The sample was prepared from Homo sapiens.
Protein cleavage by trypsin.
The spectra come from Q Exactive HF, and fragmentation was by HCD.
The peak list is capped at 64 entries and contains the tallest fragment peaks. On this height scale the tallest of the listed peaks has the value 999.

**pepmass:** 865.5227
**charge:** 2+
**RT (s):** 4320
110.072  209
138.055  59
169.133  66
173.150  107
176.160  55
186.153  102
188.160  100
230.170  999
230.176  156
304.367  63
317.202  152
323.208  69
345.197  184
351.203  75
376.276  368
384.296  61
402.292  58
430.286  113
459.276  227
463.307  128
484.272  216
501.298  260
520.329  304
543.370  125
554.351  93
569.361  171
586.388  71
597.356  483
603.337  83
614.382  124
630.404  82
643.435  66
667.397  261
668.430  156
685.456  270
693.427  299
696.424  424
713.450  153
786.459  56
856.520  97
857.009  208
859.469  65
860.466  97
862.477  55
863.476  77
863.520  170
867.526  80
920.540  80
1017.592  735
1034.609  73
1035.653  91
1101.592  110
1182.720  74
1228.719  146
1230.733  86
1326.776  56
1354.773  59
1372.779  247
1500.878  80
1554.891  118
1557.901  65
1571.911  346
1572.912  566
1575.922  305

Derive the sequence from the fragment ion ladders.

The precursor sits at m/z 865.5227 with charge 2+, so the neutral mass is 1729.031 Da.

y series, read from the C-terminus, beginning at water plus a proton (19.018):
y1 376.276: +357.258 = K(+229.16)
y2 463.307: +87.031 = S
y3 520.329: +57.022 = G
y4 667.397: +147.068 = F
y6 863.520: +196.123 = a gap that could be P + V
y7 920.540: +57.020 = G
y8 1017.592: +97.052 = P
Last y ion to MH+: 712.45 = unidentified residues

b series, reading in from the N-terminus, initial value a proton (1.007):
b1 345.197: +344.190 = D with the terminal +229.16
b2 501.298: +156.101 = R
b3 614.382: +113.084 = L/I
b4 713.450: +99.068 = V
b6 867.526: +154.076 = a gap that could be G + P
b ion 1354.773: +487.247 = unidentified residues
What remains between the final b ion and the whole peptide (MH+, less water)? 357.25 = K(+229.16)

Sequence with mass gaps: [TMT6plex]-DRLVPG[196.123]FGSK[TMT6plex]. Any L could be I.

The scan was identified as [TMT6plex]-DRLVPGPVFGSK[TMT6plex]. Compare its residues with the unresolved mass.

Gap 196.123 -> PV (196.121)
The peptide's calculated mass is 1729.029 Da.

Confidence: 99%
Ion assignments: [(230.170, "tag ion"), (317.202, "a(1)"), (345.197, "b(1)"), (351.203, "int(VPGP)"), (376.276, "y(1)"), (463.307, "y(2)"), (484.272, "b(2)-NH3"), (501.298, "b(2)"), (520.329, "y(3)"), (586.388, "a(3)"), (597.356, "b(3)-NH3"), (614.382, "b(3)"), (667.397, "y(4)"), (685.456, "a(4)"), (693.427, "y(11)^2"), (696.424, "b(4)-NH3"), (713.450, "b(4)"), (856.520, "p-H2O^2"), (857.009, "p-NH3^2"), (863.520, "y(6)"), (867.526, "b(6)"), (920.540, "y(7)"), (1017.592, "y(8)"), (1326.776, "a(11)"), (1354.773, "b(11)")]